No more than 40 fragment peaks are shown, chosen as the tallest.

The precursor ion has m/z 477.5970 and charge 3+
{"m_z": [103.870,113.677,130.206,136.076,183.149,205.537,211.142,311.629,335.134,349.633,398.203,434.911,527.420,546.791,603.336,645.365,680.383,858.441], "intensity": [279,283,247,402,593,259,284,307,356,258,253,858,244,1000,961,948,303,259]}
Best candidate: AGPLGNYLSGRTPK (confidence 90%)
Modifications: none
Calculated mass: 1429.7678 Da
Error: +1.0 ppm
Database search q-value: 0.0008
Measured neutral mass: 1429.769 Da
Peak labels: imm. Y = 136.076, int. PL-CO = 183.149, int. PL = 211.142, int. GNY = 335.134, y12³⁺ = 434.911, y10²⁺ = 546.791, y11²⁺ = 603.336, y6 = 645.365, y13²⁺ = 680.383

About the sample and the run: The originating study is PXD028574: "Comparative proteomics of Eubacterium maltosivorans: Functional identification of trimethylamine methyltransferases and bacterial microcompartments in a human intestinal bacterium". Sample from Eubacterium maltosivorans. The sample: material: cells; medium: basal medium with 2.5 g/L peptone and 2.5 g/L yeast extract; treatment: betaine; dose: 20 mM; time: late exponential phase. Protease: trypsin. The instrument in this experiment was Orbitrap Exploris 480; ions were fragmented by HCD.